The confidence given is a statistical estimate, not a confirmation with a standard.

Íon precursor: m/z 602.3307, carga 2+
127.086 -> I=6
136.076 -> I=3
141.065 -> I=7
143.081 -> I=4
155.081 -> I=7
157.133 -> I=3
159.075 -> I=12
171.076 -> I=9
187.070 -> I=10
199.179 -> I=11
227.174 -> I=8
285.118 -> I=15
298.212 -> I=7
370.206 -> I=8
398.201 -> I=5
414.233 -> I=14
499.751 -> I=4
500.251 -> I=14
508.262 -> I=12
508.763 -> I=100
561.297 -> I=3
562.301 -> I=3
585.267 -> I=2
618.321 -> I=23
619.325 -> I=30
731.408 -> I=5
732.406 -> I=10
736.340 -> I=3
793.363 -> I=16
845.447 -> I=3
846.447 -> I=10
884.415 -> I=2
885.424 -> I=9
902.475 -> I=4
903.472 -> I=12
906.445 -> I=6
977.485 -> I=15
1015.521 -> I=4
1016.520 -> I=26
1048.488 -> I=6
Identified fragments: y7 (736.34); y8 (793.36); y9 (906.45); y10 (977.49); b2 (227.17); b3 (298.21); a2 (199.18)
What it could be:
1. LIAIGSSESAQK (85%)
Chemical formula: C51H90N14O19
Precursor mass error: -3.2 ppm
Matched intensity: 15%

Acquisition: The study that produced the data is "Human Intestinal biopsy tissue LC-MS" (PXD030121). Origin (species): Homo sapiens. Recorded for this sample: material: colon biopsy tissue; clinical group: severe ulcerative colitis; treatment: none (no infliximab history). Enzymatic digestion was performed using trypsin. Setup: Orbitrap Exploris 480, HCD.